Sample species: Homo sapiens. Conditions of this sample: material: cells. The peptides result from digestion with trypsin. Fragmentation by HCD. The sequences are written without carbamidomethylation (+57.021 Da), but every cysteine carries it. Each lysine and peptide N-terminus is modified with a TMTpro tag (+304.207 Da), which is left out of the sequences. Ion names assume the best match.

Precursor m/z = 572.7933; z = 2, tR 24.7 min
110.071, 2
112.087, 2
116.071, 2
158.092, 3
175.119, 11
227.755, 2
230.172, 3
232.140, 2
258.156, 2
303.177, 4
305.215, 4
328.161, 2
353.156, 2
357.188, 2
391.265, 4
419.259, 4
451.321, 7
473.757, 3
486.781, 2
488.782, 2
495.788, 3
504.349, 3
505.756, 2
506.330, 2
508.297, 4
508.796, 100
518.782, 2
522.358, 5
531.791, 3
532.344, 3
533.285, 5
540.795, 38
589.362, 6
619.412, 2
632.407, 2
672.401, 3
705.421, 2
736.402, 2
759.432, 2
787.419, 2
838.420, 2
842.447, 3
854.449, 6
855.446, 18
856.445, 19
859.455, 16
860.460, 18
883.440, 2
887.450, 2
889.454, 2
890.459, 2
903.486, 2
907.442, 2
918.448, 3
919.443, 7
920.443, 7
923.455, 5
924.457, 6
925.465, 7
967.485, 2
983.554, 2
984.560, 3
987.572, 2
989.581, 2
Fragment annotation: 175.12 (y1), 419.26 (b1), 532.34 (b2), 589.36 (b3), 736.40 (b4), 158.09 (y1-NH3), 258.16 (y2-CH4SO), 672.40 (b4-CH4SO), 759.43 (b5-CH4SO), 391.27 (a1), 504.35 (a2), 540.80 (precursor-CH4SO++), 112.09 (imm. R-NH3), 305.22 (cleaved tag)
Match: NLGM[Oxidation]SM[Oxidation]R
Certainty: 90%
Chemical formula: C39[13C]7H82N12[15N]2O15S2
Mass error: +1.7 ppm
Explained intensity: 22%
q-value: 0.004
Precursor neutral mass: 1143.572 Da